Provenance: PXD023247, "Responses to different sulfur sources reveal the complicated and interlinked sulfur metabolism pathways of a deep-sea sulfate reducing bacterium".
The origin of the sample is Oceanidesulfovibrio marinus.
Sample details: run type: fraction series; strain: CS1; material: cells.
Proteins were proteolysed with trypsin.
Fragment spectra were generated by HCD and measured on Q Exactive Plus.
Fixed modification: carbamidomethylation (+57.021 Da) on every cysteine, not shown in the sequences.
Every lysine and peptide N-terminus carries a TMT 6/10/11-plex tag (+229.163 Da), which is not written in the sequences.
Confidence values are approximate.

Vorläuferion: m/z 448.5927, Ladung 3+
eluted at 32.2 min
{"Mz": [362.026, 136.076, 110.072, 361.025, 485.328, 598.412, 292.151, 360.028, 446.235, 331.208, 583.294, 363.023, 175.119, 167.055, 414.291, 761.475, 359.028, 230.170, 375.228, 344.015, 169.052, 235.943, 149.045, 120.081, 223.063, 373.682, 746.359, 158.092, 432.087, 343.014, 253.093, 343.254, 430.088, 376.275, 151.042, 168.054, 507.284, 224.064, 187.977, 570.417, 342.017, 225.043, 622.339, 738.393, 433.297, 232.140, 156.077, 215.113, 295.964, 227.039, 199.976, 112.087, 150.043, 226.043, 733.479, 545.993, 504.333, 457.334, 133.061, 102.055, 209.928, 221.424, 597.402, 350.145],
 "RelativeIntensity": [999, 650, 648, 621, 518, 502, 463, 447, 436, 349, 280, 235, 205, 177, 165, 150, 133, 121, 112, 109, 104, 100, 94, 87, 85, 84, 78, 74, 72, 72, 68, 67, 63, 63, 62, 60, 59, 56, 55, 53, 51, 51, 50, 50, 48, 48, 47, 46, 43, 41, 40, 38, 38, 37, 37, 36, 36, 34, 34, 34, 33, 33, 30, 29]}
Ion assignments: y1 (175.119) | y2 (232.140) | y3 (331.208) | y4 (446.235) | y5 (583.294) | y5++ (292.151) | y6 (746.359) | y6++ (373.682) | b1 (343.254) | b2 (414.291) | b3 (485.328) | b4 (598.412) | b5 (761.475) | b7++ (507.284) | y1-NH3 (158.092) | y2-NH3 (215.113) | a3 (457.334) | a4 (570.417) | a5 (733.479) | internal HD (253.093) | imm H (110.072) | imm R-NH3 (112.087) | imm Y (136.076) | cleaved tag (230.170)
Proposed sequence: LAALYHDVGR 0.99
Precursor mass error: +0.2 ppm
Cleavages seen: 9 of 9
Residues the ladder does not order: none